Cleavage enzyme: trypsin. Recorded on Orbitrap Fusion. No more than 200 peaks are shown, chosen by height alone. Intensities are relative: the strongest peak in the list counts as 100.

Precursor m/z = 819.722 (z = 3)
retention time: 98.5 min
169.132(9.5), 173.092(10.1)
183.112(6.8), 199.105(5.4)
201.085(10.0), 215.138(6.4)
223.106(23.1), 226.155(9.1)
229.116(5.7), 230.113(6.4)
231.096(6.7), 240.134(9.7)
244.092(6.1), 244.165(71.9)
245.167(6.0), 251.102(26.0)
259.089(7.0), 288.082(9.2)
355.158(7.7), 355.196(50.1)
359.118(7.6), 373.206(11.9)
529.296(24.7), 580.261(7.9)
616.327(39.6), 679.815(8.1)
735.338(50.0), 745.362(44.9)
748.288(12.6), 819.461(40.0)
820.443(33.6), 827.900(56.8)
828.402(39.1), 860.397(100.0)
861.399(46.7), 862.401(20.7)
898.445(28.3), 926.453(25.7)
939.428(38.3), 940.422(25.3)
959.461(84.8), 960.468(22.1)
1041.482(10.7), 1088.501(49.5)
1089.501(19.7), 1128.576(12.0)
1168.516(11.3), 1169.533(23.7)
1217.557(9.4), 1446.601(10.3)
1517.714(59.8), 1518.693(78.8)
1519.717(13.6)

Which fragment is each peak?
mz,ion
244.165,y2
373.206,y3
529.296,y5
616.327,y6
745.362,y7
860.397,y8
959.461,y9
1088.501,y10
1446.601,y14
201.085,b2
898.445,b8
226.155,y2-H2O
355.196,y3-H2O
173.092,a2
199.105,internal-PT
215.138,internal-TI
229.116,internal-ID
231.096,internal-EE-CO
244.092,internal-DGA
259.089,internal-EE
288.082,internal-DDG
359.118,internal-DDGA
245.167,y2 M+1
861.399,y8 M+1
862.401,y8 M+2
960.468,y9 M+1
1089.501,y10 M+1

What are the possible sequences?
{"AEKPTIEEIDDGAEVDESGVEPK": "99%"}

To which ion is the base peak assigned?
The ion y8 accounts for m/z 860.397: the last 8 residues (DESGVEPK), charge 1+.

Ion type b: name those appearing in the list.
b2 and b8.

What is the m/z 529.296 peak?
The ion y5 gives the peak at m/z 529.296; it corresponds to the last 5 residues (GVEPK), charge 1+.